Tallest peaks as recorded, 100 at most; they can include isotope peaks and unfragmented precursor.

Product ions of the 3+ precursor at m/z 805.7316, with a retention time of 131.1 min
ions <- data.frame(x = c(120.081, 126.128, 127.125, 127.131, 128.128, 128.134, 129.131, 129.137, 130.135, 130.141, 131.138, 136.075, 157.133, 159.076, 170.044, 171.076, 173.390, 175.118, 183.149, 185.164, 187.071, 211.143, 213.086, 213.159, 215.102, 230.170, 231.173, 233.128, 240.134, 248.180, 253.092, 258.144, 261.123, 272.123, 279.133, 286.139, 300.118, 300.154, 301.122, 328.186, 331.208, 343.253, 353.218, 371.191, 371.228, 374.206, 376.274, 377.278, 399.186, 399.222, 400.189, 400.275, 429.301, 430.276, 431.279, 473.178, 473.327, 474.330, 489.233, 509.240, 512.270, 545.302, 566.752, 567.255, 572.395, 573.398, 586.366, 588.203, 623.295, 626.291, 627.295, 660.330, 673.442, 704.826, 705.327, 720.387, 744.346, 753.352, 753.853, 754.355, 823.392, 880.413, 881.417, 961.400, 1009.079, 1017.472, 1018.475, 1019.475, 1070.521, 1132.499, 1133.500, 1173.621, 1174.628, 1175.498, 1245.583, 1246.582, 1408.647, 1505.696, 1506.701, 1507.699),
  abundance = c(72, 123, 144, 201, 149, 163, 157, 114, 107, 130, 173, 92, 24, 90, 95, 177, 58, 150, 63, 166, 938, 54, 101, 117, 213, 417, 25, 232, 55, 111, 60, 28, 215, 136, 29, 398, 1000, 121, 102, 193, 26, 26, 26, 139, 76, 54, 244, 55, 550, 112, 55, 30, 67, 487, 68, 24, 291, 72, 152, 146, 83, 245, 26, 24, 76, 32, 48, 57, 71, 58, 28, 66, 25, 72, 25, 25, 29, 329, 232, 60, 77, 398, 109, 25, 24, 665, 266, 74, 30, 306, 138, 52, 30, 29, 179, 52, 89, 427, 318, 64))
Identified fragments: 175.12 [y1 +R], 331.21 [y3 +GV], 430.28 [y4 +V], 545.30 [y5 +D], 660.33 [y6 +D], 823.39 [y7 +Y], 880.41 [y8 +G], 1017.47 [y9 +H], 509.24 [y9²⁺], 1132.50 [y10 +D], 566.75 [y10²⁺], 1245.58 [y11 +I], 623.30 [y11²⁺], 1408.65 [y12 +Y], 704.83 [y12²⁺], 1505.70 [y13 +P], 753.35 [y13²⁺], 171.08 [b2 +[+42.0106]-AG], 300.12 [b3 +E], 399.19 [b4 +V], 512.27 [b5 +I], 744.35 [y13-H2O²⁺], 272.12 [a3], 371.19 [a4], 159.08 [int(GE-CO)], 183.15 [int(LP-CO)], 185.16 [int(VI-CO)], 187.07 [int(GE)], 211.14 [int(LP)], 213.16 [int(VI)], 215.10 [int(VD)], 233.13 [int(PY-CO)], 253.09 [int(DH)], 261.12 [int(PY)], 286.14 [int(GEV)], 300.15 [int(DAL)], 328.19 [int(IVD)], 374.21 [int(LPY)], 399.22 [int(GEVI)], 473.18 [int(DHGY)], 489.23 [int(PYID)], 626.29 [int(PYIDH)], 136.08 [Y immonium], 126.13 [reporter], 127.13 [reporter], 127.13 [reporter], 128.13 [reporter], 128.13 [reporter], 129.13 [reporter], 129.14 [reporter], 130.14 [reporter], 130.14 [reporter], 131.14 [reporter], 301.12 [b3 13C], 400.19 [b4 13C], 431.28 [y4 13C], 567.26 [y10²⁺ 13C], 627.30 [int(PYIDH) 13C], 705.33 [y12²⁺ 13C], 753.85 [y13²⁺ 13C], 754.36 [y13²⁺ 13C2], 881.42 [y8 13C], 1018.48 [y9 13C], 1019.48 [y9 13C2], 1133.50 [y10 13C], 1246.58 [y11 13C], 1506.70 [y13 13C], 1507.70 [y13 13C2]
Possible peptides:
  [+42.0106]-AGEVIVDALPYIDHGYDDVGVR (99%)
Modifications: acetylation on the N-terminus
Elemental formula: C108H163N27O36
Calculated monoisotopic mass: 2414.1754 Da
Share of listed intensity explained: 84%
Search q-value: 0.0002
From protein: Pre-mRNA-splicing factor SPF27 (BCAS2, Q9VAY6)
Protein's organism: Drosophila melanogaster

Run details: Sample: Drosophila melanogaster. Sample conditions: run type: fraction series; strain: w1118; material: thorax (skeletal muscle), male; mixed conditions: age 1 week and 8 weeks; fraction: 2. Digestion protease: trypsin. Acquisition details: instrument Orbitrap Fusion, fragmentation HCD.